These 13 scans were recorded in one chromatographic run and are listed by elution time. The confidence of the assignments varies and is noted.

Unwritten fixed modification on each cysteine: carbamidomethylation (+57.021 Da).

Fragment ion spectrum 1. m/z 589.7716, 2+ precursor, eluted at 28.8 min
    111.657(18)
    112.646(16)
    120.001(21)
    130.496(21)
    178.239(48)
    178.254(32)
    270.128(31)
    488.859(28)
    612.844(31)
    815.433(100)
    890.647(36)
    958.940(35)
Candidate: SM(ox)EPADSGAAVK, tentative
Peak assignments:
815.433 y9

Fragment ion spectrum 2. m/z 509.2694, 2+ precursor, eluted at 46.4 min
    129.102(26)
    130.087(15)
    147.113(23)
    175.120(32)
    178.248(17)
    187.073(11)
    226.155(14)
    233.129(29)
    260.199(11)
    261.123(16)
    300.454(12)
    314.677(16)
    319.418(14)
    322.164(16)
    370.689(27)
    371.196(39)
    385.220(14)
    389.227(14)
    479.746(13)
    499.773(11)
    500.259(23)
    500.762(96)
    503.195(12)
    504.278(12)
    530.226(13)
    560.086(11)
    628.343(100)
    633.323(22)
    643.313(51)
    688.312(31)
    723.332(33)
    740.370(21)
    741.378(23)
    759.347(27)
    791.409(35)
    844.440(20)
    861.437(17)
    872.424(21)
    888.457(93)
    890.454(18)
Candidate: RLDEELSR, firm
Peak assignments:
175.120 y1
385.220 b3
500.259 prec-H2O^2
500.762 prec-NH3^2
504.278 y4
633.323 y5
643.313 b5
861.437 y7

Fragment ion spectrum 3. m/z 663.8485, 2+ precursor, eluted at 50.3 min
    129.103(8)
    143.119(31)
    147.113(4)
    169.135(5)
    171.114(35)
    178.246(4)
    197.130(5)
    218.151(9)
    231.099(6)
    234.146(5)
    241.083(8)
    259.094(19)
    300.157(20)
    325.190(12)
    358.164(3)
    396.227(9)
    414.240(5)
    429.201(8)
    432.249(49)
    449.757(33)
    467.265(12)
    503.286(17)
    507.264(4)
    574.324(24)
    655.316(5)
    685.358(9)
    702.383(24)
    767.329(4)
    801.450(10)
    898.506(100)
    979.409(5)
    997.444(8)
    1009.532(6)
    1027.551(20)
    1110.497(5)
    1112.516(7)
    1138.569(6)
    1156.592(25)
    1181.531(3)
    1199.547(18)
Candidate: AVEEPVQAAPTSK, firm
Peak assignments:
129.103 y1-H2O
143.119 a2
147.113 y1
169.135 internal PV-CO
171.114 b2
197.130 internal PV
231.099 internal EE-CO
234.146 y2
241.083 internal EE-H2O
259.094 internal EE
300.157 b3
325.190 internal PVQ
358.164 internal VEE
396.227 internal PVQA
414.240 y4-H2O
429.201 b4
432.249 y4
449.757 y9^2
467.265 internal PVQAA
503.286 y5
574.324 y6
685.358 y7-NH3
702.383 y7
801.450 y8
898.506 y9
1009.532 y10-H2O
1027.551 y10
1156.592 y11
Probably mixed in: KSDSSFDETIAK, charge 2, m/z 664.32; its peaks: y2 218.151, b7 767.329, b10 1110.497, y10 1112.516, y11 1199.547

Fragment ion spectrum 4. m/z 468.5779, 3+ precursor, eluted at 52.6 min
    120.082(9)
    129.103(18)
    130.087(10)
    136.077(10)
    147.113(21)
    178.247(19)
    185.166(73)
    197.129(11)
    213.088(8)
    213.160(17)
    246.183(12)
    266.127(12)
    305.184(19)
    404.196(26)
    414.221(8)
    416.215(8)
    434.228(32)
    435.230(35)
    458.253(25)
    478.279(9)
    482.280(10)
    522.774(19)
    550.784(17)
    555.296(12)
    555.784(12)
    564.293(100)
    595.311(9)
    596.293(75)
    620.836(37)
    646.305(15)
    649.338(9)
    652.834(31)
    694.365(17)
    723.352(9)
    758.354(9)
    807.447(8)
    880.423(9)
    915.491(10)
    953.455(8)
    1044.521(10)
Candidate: VIM(ox)EIRPDEGTK, firm
Peak assignments:
129.103 y1-H2O
130.087 y1-NH3
147.113 y1
185.166 a2
213.088 internal PD
213.160 b2
266.127 y5-H2O^2
305.184 y3
416.215 y4-H2O
434.228 y4
458.253 y8^2
522.774 y9^2
564.293 y10-CH4SO^2
596.293 y10^2
620.836 y11-CH4SO^2
646.305 y6
652.834 y11^2
915.491 y8
1044.521 y9

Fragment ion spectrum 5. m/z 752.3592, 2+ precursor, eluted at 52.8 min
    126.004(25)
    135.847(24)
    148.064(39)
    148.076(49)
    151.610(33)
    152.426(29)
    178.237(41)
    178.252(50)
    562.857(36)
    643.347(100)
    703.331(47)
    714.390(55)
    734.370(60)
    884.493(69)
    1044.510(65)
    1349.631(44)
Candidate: ETGATCGLAPAAEQK, good
Peak assignments:
643.347 y6
714.390 y7
884.493 y9
1044.510 y10

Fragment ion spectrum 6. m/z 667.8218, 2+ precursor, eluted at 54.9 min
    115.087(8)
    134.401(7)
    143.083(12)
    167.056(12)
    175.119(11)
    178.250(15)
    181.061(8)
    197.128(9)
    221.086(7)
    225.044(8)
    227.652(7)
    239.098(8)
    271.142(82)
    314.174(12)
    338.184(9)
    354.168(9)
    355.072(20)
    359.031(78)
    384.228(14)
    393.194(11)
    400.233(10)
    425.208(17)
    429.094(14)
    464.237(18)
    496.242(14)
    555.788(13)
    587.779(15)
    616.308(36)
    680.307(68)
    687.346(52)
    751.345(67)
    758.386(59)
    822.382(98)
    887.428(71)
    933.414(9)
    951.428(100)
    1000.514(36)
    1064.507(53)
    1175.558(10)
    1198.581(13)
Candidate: AAQLEAASEAAM(ox)R, firm
Peak assignments:
115.087 a2
143.083 b2
175.119 y1
271.142 b3
314.174 internal LEA
384.228 b4
393.194 y3
400.233 y4-CH4SO
496.242 b5-NH3
587.779 y11-H2O^2
616.308 y6-CH4SO
680.307 y6
687.346 y7-CH4SO
751.345 y7
758.386 y8-CH4SO
822.382 y8
887.428 y9-CH4SO
933.414 y9-H2O
951.428 y9
1000.514 y10-CH4SO
1064.507 y10

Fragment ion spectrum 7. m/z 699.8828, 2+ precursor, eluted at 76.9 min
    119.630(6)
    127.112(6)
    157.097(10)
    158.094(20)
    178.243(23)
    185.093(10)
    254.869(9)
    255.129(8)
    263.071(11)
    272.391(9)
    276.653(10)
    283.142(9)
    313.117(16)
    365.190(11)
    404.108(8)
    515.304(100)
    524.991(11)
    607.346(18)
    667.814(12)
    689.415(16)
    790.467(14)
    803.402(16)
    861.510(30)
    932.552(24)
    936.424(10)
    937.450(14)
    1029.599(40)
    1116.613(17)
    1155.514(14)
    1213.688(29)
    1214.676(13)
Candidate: NAPSPAATSSLAIAK, firm
Peak assignments:
157.097 internal PS-CO
158.094 a2
185.093 internal PS
283.142 b3
515.304 y11^2
607.346 y13^2
790.467 y8
861.510 y9
932.552 y10
1029.599 y11
1213.688 y13

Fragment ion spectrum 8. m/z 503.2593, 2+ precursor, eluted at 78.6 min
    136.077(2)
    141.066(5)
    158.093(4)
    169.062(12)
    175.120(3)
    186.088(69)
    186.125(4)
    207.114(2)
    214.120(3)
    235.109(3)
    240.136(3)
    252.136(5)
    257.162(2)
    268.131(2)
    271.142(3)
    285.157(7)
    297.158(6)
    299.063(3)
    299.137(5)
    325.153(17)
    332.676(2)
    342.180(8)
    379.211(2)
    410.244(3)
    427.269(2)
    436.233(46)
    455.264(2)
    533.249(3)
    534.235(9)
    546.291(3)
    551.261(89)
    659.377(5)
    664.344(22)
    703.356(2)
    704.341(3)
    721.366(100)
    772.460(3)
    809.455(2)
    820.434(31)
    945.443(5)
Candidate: NGVAIGFDGR, good
Peak assignments:
158.093 y1-NH3
175.120 y1
271.142 b3
325.153 b4-NH3
332.676 y6^2
342.180 b4
427.269 a5
455.264 b5
533.249 y5-H2O
534.235 y5-NH3
551.261 y5
664.344 y6

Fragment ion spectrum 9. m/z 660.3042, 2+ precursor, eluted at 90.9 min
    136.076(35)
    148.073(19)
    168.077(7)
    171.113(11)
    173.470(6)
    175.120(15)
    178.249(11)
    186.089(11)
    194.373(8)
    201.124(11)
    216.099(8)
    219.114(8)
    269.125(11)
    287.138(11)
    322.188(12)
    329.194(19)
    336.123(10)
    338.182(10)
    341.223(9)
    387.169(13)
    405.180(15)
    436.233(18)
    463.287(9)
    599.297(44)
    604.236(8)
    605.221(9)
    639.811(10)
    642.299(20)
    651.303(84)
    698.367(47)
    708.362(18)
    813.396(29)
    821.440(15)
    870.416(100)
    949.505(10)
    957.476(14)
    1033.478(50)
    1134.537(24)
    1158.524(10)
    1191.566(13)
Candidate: QGTYGDVYNFR, firm
Peak assignments:
136.076 immonium Y
168.077 b2-H2O
175.120 y1
186.089 b2
269.125 b3-H2O
287.138 b3
322.188 y2
336.123 internal YGD
436.233 y3
599.297 y4
604.236 b6-H2O
605.221 b6-NH3
651.303 prec-H2O^2
698.367 y5
813.396 y6
870.416 y7
1033.478 y8
1134.537 y9
1191.566 y10

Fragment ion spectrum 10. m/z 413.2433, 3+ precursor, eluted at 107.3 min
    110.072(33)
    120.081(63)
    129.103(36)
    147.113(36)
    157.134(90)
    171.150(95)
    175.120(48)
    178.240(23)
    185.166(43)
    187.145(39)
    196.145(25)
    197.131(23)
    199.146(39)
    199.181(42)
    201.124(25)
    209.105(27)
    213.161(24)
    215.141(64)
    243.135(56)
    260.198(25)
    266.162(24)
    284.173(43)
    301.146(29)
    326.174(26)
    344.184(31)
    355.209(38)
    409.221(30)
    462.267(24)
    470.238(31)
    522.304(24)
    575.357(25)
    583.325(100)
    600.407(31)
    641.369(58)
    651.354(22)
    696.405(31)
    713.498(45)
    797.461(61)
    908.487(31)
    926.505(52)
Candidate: VVLETILDAHK, firm
Peak assignments:
110.072 immonium H
129.103 y1-H2O
147.113 y1
171.150 a2
199.146 b2
266.162 y2-H2O
284.173 y2
326.174 internal LET-H2O
344.184 internal LET
355.209 y3
470.238 y4
583.325 y5
696.405 y6
797.461 y7
908.487 y8-H2O
926.505 y8

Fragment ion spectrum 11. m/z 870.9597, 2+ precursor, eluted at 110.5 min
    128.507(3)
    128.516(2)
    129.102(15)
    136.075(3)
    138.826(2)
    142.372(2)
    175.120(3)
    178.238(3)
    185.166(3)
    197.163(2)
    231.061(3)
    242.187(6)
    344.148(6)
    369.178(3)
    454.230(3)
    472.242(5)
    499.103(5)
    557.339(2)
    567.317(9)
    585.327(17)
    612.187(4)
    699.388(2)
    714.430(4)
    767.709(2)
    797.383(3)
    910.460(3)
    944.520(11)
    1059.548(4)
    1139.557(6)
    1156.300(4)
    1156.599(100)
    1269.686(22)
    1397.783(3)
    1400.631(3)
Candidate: DDLKLPDTELGQQIR, firm
Peak assignments:
175.120 y1
231.061 b2
242.187 internal LK
344.148 b3
454.230 b4-H2O
472.242 b4
567.317 b5-H2O
585.327 b5
699.388 y12^2
714.430 y6
944.520 y8
1059.548 y9
1156.599 y10
1269.686 y11
1397.783 y12

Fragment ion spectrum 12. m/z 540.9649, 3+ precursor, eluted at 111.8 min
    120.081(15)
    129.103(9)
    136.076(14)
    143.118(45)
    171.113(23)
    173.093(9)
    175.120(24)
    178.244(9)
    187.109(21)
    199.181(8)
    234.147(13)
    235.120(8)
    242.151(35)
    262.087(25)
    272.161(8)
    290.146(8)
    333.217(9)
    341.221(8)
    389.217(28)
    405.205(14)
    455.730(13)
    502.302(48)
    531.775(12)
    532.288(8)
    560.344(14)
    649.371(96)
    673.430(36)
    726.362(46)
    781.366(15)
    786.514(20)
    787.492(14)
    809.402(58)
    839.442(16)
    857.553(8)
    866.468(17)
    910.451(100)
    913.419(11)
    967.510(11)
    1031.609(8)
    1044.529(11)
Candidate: ATASSTASSAILQVVSK, good
Peak assignments:
129.103 y1-H2O
173.093 b2
234.147 y2
272.161 y5-NH3^2
333.217 y3
560.344 y5
673.430 y6
786.514 y7
857.553 y8
1031.609 y10
Probably mixed in: GITCFLVDR, charge 2, m/z 540.78; its peaks: b2 171.113, y1 175.120, y2 290.146, y3 389.217, y4 502.302, y5 649.371, y6 809.402, y7 910.451

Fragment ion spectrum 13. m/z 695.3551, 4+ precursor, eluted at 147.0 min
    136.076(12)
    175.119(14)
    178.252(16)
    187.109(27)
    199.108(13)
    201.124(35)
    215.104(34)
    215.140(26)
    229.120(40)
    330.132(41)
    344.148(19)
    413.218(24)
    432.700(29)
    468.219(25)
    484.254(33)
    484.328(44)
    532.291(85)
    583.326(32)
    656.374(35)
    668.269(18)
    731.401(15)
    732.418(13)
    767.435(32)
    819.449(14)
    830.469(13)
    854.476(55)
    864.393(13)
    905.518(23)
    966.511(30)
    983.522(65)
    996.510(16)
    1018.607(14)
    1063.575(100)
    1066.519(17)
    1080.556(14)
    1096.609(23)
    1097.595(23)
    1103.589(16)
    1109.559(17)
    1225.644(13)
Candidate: VDDLMNVSGHLLSTAEIESALVAHEK, good
Peak assignments:
187.109 a2
215.104 b2
330.132 b3
344.148 internal DDL
413.218 y3
484.254 y4
583.326 y5
767.435 y7
854.476 y8
966.511 y9-NH3
983.522 y9
996.510 y19^2
1096.609 y10
1225.644 y11

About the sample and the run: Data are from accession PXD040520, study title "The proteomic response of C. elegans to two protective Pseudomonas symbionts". The material is from Caenorhabditis elegans. Sample conditions: material: whole body; genotype: wild type; treatment: Pseudomonas lurida MYb11; time: 12 h post L4 (young adult); medium: peptone-free medium plates. Proteins were proteolysed with trypsin. Tandem mass spectra were obtained on Orbitrap Fusion Lumos by means of HCD fragmentation.